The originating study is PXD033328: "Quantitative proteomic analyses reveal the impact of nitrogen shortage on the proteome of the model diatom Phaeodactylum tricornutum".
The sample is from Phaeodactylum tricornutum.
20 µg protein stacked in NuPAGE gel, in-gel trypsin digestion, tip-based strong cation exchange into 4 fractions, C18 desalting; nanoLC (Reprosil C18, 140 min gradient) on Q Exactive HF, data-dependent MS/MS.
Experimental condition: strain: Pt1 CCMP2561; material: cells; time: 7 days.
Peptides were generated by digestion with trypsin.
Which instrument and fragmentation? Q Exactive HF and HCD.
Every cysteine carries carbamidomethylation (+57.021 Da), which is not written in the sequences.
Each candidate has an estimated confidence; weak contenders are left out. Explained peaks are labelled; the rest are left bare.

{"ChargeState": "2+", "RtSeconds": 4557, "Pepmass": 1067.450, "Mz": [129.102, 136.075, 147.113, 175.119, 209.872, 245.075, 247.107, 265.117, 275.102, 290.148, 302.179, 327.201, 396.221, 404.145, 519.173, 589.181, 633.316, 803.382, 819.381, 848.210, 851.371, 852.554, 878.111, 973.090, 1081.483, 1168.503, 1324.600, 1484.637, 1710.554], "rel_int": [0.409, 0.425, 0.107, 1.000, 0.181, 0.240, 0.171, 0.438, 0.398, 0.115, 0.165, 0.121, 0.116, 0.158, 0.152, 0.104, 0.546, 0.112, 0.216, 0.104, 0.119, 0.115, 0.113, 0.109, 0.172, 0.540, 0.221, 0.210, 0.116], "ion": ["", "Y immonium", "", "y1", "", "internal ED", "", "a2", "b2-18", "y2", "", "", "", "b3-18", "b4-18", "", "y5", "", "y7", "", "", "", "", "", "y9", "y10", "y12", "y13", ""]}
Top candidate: EYEDICGVSFDADTLEDR - 90%
Mods: only the fixed ones
Chemical formula: C89H132N22O37S
Calculated mass: 2132.8844 Da
Share of listed intensity explained: 69%
Cleavages seen: 8 of 17
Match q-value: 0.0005
From protein: Stearoyl-ACP desaturase (SAD, A0A1P8BJV2)
Protein positions: 49-66
Protein's organism: Phaeodactylum tricornutum